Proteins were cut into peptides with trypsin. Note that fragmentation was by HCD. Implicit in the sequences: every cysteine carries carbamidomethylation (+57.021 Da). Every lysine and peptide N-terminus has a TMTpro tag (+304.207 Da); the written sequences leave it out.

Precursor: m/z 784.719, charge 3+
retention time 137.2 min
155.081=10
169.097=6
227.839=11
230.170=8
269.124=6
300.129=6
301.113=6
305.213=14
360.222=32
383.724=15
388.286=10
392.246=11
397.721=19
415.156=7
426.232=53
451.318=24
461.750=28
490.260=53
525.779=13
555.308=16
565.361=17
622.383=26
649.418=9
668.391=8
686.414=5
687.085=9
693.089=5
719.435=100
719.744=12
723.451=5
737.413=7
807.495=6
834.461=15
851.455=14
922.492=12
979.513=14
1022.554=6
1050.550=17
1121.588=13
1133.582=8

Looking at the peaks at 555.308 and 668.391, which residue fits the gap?
The spacing comes out at 113.083. That corresponds to leucine or isoleucine (L/I), residue mass 113.084.

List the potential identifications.
SYLS[Phospho]GGAGAAGGGGADPGNK
Confidence: 0.99
Close rivals: n/a

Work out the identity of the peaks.
451.318 y1 +K | 565.361 y2 +N | 622.383 y3 +G | 719.435 y4 +P | 360.222 y4^2 | 834.461 y5 +D | 1133.582 y10 | 392.246 b1 +S | 555.308 b2 +Y | 668.391 b3 +L | 737.413 b4-H3PO4 | 851.455 b6-H3PO4 | 922.492 b7-H3PO4 | 979.513 b8-H3PO4 | 1050.550 b9-H3PO4 | 1121.588 b10-H3PO4 | 155.081 PG internal | 269.124 PGN internal | 301.113 GGAD internal | 305.213 intact tag

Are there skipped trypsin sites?
Missed cleavages: none.

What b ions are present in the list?
b1, b2 and b3.